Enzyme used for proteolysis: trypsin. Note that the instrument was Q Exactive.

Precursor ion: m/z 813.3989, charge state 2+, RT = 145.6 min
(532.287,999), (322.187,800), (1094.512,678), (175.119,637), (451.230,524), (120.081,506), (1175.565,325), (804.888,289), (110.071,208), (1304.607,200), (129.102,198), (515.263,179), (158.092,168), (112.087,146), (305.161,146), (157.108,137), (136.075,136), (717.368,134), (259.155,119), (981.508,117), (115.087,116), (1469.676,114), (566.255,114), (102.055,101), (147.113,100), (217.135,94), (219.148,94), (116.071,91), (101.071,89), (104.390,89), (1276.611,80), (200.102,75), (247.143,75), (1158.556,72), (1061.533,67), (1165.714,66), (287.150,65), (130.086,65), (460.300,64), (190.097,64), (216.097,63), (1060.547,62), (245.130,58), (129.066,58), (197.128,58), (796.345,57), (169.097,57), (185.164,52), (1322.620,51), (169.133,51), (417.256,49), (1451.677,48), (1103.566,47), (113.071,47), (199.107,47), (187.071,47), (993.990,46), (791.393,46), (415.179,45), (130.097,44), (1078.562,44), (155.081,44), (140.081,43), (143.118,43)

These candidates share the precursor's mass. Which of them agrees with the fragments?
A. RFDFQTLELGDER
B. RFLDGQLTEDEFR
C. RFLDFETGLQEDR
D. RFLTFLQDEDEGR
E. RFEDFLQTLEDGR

Final answer: B, RFLDGQLTEDEFR.

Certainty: 0.99
Peak labels: 175.119 y1, 322.187 y2, 451.230 y3, 566.255 y4, 796.345 y6, 1094.512 y9, 1322.620 y11, 1469.676 y12, 417.256 b3, 532.287 b4, 717.368 b6, 1060.547 b9, 1175.565 b10, 1304.607 b11, 1451.677 b12, 157.108 y1-H2O, 158.092 y1-NH3, 305.161 y2-NH3, 287.150 b2-NH3, 515.263 b4-NH3, 1276.611 a11, 804.888 precursor-NH3(2+), 101.071 immonium Q, 102.055 immonium E, 112.087 immonium R-NH3, 120.081 immonium F